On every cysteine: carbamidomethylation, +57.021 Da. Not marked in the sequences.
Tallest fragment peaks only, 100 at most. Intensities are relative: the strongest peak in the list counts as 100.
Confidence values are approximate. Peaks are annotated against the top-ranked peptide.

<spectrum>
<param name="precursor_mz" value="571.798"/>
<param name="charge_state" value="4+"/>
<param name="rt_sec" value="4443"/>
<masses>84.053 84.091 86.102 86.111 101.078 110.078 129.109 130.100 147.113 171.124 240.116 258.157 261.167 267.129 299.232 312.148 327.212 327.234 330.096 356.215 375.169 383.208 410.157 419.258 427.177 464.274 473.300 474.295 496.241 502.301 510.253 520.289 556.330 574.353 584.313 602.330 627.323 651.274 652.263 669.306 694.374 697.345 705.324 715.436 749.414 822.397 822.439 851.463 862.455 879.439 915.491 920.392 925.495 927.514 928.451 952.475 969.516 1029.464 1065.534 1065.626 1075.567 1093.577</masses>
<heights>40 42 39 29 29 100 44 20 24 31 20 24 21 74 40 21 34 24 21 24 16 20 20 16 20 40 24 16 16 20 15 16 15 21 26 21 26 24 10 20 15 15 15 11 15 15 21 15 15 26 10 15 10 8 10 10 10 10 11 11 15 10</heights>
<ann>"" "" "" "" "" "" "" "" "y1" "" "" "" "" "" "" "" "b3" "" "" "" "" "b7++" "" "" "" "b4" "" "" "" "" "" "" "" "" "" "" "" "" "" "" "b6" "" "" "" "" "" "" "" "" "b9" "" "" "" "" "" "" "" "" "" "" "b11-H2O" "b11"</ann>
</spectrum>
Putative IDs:
  RVAHTEAGGITQHIGAYM(ox)VEK, probability 90%
Modified residues: oxidation on M18; Elemental formula: C98H158N30O31S; Monoisotopic mass: 2283.1430 Da; Intensity explained: 13%; Protein: Translation initiation factor IF-2 (infB, P55972); Precursor neutral mass: 2283.163 Da; Residues whose order the peaks leave open: R1-A3, T5-E6, I10-T11, Q12-E20

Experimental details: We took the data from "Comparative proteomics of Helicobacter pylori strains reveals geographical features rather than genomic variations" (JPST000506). The sample: organism: Helicobacter pylori. The enzyme used for digestion was trypsin.